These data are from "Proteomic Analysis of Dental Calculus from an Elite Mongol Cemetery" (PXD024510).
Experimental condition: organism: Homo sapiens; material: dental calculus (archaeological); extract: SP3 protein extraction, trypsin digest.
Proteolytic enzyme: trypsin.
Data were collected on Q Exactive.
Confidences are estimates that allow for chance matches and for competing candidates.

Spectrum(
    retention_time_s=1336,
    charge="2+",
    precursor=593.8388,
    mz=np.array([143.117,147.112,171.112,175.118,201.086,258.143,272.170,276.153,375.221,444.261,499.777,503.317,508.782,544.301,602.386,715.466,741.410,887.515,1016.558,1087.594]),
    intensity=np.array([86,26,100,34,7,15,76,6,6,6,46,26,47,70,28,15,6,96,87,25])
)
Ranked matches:
1. VAEGDIVKVEK, confident
Formula: C52H91N13O18 | Calculated mass: 1185.6605 Da | Matched intensity: 86% | Cleavages seen: 9 of 10 | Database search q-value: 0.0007 | Observed mass: 1185.663 Da
Interpreted peaks: a2+ (143.12), y1+ (147.11), b2+ (171.11), int(AE) (201.09), y2-H2O+ (258.14), y2+ (276.15), y3+ (375.22), y8++ (444.26), y9-H2O++ (499.78), y4+ (503.32), y9++ (508.78), y10++ (544.30), y5+ (602.39), y6+ (715.47), y8+ (887.52), y9+ (1016.56), y10+ (1087.59)